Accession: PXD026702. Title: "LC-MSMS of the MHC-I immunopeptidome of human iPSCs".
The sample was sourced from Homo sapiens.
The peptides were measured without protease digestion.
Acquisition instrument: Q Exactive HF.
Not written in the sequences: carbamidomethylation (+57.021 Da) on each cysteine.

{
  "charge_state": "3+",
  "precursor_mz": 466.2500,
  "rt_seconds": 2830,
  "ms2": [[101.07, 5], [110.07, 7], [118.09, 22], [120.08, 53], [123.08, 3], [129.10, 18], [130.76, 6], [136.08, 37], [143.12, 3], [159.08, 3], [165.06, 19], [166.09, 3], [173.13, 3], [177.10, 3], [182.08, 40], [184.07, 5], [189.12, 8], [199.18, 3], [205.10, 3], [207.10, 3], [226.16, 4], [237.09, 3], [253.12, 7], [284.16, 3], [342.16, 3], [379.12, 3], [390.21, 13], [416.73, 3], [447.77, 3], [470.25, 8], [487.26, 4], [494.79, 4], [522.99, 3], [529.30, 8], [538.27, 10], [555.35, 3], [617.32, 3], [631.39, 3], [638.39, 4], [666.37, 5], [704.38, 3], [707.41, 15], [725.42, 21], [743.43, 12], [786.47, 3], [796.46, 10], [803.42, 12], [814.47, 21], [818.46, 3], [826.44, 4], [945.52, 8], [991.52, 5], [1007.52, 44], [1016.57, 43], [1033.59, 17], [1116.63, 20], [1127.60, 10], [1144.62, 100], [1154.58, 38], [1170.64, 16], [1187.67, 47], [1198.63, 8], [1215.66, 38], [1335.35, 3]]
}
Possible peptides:
1. RKRDFELAQAY 99%
Precursor error: +1.6 ppm
Matched intensity: 50%
Species: Homo sapiens
Measured neutral mass: 1395.728 Da
What each peak is: imm. Q (101.07), imm. F (120.08), imm. Y (136.08), y1 (182.08), y2 (253.12), b6(2+) (416.73), b7 (945.52), b8 (1016.57), a9 (1116.63), b9-NH3 (1127.60), b9 (1144.62), a10 (1187.67), b10-NH3 (1198.63), b10 (1215.66)